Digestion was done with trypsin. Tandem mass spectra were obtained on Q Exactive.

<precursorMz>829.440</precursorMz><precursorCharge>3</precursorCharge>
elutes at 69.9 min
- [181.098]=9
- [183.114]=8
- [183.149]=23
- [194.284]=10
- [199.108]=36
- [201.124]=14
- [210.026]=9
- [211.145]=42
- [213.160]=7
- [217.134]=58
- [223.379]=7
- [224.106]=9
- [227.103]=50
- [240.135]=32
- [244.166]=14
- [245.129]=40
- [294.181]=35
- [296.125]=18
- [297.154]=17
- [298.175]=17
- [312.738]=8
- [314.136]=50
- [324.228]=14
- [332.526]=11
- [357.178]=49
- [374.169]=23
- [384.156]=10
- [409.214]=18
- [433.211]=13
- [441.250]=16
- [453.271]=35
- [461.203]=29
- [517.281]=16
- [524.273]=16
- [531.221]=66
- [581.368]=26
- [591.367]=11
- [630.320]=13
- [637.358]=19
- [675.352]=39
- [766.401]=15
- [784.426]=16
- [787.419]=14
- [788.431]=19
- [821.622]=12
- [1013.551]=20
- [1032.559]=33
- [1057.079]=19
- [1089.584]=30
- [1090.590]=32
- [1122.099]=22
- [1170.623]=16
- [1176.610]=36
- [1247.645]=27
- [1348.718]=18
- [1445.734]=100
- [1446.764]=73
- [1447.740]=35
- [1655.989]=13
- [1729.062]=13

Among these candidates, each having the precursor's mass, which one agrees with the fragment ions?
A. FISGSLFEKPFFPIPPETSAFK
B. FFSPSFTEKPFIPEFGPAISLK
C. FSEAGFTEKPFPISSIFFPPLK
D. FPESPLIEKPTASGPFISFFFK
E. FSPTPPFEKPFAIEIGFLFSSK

D; FPESPLIEKPTASGPFISFFFK. b and y ions matched to peaks: 3 for A, 1 for B, 1 for C, 18 for D and 2 for E.

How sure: confident, 99%
Fragment ions:
m/z 1445.734: y13
m/z 217.134: a2
m/z 314.136: PES internal
m/z 227.103: PE internal
m/z 357.178: PTAS internal
m/z 211.145: PL internal
m/z 245.129: b2
m/z 675.352: y5
m/z 199.108: PT internal
m/z 1176.610: y10
m/z 453.271: PLIE internal
m/z 294.181: y2
m/z 1032.559: y8
m/z 1090.590: y9 isotope
m/z 1089.584: y9
m/z 461.203: b4
m/z 1247.645: y11
m/z 581.368: PLIEK internal
m/z 183.149: PL-CO internal
m/z 374.169: b3
m/z 1013.551: y18++
m/z 637.358: PESPLI internal
m/z 788.431: y6
m/z 1057.079: y19++
m/z 296.125: PES-H2O internal
m/z 1348.718: y12
m/z 298.175: SPL internal
m/z 524.273: PESPL internal
m/z 784.426: b7
m/z 1170.623: b21++
m/z 441.250: y3
m/z 766.401: b7-H2O
m/z 787.419: y14++
m/z 201.124: IS internal
m/z 324.228: PLI internal
m/z 433.211: a4
m/z 181.098: PT-H2O internal
m/z 183.114: IS-H2O internal